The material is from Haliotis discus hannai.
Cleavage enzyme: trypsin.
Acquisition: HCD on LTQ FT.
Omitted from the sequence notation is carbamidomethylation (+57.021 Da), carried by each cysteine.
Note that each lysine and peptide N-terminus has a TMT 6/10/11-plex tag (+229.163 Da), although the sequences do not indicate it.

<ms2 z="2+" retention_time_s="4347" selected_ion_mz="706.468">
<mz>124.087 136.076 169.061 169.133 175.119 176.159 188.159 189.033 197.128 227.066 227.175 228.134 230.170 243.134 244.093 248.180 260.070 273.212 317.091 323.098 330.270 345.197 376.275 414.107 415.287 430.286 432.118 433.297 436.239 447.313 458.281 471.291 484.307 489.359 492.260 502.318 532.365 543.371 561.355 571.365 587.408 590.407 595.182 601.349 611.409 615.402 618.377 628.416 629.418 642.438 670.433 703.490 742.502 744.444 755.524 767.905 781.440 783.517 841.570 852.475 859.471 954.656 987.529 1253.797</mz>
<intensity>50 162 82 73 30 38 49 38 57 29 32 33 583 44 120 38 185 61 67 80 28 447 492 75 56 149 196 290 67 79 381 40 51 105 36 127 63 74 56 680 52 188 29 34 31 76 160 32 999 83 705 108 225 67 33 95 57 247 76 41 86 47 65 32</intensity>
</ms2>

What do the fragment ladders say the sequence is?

Precursor: m/z 706.468; charge: 2+; neutral mass: 1410.921 Da.

From the C-terminus, the y series, with water plus one proton (19.018) as its origin:
y1 376.275: +357.257 = K(+229.16)
y2 433.297: +57.022 = G
y3 532.365: +99.068 = V
y4 629.418: +97.053 = P
y5 742.502: +113.084 = L/I
y6 841.570: +99.068 = V
y7 954.656: +113.086 = L/I
Delta mass, final y ion to intact peptide (MH+): 457.27 = a gap that could be D + L/I, or E + V, or M + P, after taking off the terminal +229.16

b ladder (N-terminus first), start = proton (1.007):
b1 345.197: +344.190 = D with the terminal +229.16
b2 458.281: +113.084 = L/I
b3 571.365: +113.084 = L/I
b4 670.433: +99.068 = V
b5 783.517: +113.084 = L/I

It matches DILVIPVGK, which is 1410.922 Da by calculation. Note that the steps do not separate L from I.

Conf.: confident
What each peak is:
int. PV-CO: 169.13
int. PV: 197.13
int. IL: 227.18
cleaved tag: 230.17
b(1): 345.20
y(1): 376.28
y(2)-H2O: 415.29
a(2): 430.29
y(2): 433.30
b(2): 458.28
y(3): 532.37
a(3): 543.37
b(3): 571.37
y(4)-H2O: 611.41
y(4): 629.42
a(4): 642.44
b(4): 670.43
y(5): 742.50
a(5): 755.52
b(5): 783.52
y(6): 841.57
y(7): 954.66